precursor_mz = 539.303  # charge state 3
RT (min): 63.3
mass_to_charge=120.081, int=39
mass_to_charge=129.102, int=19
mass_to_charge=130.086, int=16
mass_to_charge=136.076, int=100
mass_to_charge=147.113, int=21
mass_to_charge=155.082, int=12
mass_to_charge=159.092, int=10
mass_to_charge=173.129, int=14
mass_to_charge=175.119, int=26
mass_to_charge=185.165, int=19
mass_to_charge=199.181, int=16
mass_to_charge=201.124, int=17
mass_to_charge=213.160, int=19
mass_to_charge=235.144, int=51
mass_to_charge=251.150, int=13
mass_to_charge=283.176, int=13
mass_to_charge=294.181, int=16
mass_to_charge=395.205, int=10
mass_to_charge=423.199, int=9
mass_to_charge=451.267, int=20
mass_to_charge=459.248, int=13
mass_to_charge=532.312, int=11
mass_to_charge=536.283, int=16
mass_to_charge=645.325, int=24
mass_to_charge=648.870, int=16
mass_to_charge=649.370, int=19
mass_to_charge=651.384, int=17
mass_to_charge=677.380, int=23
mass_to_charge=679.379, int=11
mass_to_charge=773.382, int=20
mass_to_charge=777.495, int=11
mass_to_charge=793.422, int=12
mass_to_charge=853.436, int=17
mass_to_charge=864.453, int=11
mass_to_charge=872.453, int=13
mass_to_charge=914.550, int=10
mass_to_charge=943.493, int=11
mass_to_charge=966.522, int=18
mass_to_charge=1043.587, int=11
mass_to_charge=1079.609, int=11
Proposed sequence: VYGPGVEHGILSLFK (very strong)
Matched intensity: 54%
Backbone bonds with an ion: 7 of 14
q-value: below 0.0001
Order not shown by the fragments: V1-Y2, P4-V6, G9-L13
Assigned peaks: 147.113 y1 +K; 294.181 y2 +F; 777.495 y7; 914.550 y8 +H; 1043.587 y9 +E; 648.870 y12++ +PGV; 677.380 y13++ +G; 129.102 y1-H2O; 130.086 y1-NH3; 235.144 a2; 155.082 internal-GP; 173.129 internal-LS-CO; 201.124 internal-LS; 423.199 internal-GVEH; 120.081 imm. F; 136.076 imm. Y; 649.370 y12++ isotope
Looks chimeric with: QNDLSLAVQWFHR, charge 3, m/z 538.61; its peaks: 175.119 y1; 459.248 y3; 645.325 y4; 773.382 y5; 872.453 y6; 943.493 y7

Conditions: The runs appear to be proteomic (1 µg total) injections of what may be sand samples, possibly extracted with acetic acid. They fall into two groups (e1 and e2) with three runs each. The digest was prepared with trypsin. Acquired with HCD fragmentation.